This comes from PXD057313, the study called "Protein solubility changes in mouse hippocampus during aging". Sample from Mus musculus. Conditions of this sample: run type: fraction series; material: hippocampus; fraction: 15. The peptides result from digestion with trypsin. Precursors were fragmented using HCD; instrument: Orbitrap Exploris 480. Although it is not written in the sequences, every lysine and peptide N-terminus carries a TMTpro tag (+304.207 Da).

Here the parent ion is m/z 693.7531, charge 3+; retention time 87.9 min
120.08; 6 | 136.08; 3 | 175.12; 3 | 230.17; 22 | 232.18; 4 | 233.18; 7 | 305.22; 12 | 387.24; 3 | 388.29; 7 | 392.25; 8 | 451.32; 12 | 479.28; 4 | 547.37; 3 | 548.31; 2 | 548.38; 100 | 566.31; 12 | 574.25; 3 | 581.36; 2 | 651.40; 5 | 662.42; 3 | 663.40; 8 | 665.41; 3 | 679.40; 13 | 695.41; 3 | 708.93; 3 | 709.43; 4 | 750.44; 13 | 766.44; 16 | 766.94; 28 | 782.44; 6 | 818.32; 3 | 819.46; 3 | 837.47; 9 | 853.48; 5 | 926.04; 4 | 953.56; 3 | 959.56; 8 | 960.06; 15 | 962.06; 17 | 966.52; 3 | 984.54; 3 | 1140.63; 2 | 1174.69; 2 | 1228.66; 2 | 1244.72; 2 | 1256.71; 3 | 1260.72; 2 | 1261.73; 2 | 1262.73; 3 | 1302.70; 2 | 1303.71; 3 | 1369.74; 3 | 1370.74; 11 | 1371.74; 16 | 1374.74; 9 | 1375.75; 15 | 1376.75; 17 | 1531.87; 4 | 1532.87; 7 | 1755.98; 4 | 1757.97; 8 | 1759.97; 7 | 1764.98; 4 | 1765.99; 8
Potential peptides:
#1 SSSIASFKDPK [0.99]
PTMs: only the fixed ones; Backbone bonds with an ion: 10 of 10; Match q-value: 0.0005; Protein match: Plastin-2 (Lcp1, Q61233); Species: Mus musculus; Neutral mass: 2078.237 Da; Stretches of unproven order: none
What each peak is:
120.08 → immonium F
305.22 → whole tag
392.25 → b1
451.32 → y1
479.28 → b2
548.31 → b3-H2O
548.38 → y2
566.31 → b3
651.40 → a4
663.40 → y3
665.41 → y6^2
679.40 → b4
695.41 → internal FKD
708.93 → b8^2
709.43 → b8^2 isotope
750.44 → b5
766.44 → b9^2
766.94 → b9^2 isotope
782.44 → internal SFKD
819.46 → b6-H2O
837.47 → b6
984.54 → b7
1531.87 → b9
1532.87 → b9 isotope